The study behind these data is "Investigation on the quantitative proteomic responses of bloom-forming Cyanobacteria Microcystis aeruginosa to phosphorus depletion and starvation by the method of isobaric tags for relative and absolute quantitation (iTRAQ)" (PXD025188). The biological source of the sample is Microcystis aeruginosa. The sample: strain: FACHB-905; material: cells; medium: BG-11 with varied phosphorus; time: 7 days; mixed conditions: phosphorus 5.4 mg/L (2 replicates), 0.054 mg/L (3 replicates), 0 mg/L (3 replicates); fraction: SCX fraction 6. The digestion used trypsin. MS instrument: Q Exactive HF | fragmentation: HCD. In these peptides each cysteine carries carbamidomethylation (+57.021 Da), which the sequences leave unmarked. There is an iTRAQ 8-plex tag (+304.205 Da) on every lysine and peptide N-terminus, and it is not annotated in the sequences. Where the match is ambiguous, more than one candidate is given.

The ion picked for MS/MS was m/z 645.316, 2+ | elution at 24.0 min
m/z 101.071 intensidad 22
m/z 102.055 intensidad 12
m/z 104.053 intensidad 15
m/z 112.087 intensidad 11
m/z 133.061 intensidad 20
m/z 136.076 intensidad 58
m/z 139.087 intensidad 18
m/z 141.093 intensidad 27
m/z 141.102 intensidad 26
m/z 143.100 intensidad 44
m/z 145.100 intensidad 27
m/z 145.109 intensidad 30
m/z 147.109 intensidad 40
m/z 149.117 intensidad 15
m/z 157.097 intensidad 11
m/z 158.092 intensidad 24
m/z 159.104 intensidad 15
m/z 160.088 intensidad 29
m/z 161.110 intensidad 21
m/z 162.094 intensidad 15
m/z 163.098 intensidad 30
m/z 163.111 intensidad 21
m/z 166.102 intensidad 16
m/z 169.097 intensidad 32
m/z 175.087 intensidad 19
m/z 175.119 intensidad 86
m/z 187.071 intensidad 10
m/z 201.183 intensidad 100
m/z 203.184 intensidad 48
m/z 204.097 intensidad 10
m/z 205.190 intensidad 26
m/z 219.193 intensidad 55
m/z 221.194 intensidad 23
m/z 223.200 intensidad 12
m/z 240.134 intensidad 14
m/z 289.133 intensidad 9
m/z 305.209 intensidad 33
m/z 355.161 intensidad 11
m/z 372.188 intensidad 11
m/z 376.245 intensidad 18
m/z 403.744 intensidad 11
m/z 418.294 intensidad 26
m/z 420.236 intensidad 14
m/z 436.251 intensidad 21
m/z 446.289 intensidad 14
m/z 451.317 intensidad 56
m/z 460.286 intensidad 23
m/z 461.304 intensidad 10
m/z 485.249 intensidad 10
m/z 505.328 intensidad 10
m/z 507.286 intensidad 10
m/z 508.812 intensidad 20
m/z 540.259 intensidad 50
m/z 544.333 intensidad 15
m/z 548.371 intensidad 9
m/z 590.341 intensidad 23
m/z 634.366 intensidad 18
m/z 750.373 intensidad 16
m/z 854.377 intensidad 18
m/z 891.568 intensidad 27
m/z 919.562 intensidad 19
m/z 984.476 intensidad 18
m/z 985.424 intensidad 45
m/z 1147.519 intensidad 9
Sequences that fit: {"MAQDFSMR": "95%"}
PTMs: only the fixed ones; Formula: C47[13C]7H88N15[15N]O16S2; Backbone bonds with an ion: 5 of 7; Protein: DNA gyrase subunit A (gyrA, B0JNA3); Residues: 92-99; Species: Microcystis aeruginosa; Measured neutral mass: 1288.617 Da; Residues whose order the peaks leave open: Q3-D4, F5-S6
Peak identities: imm Q = 101.071, imm M = 104.053, imm R-17 = 112.087, y1-17 = 158.092, y1 = 175.119, y2-17 = 289.133, tag ion = 305.209, b1 = 436.251, b2 = 507.286, y4 = 540.259, b4 = 750.373, y7 = 854.377, b6 = 984.476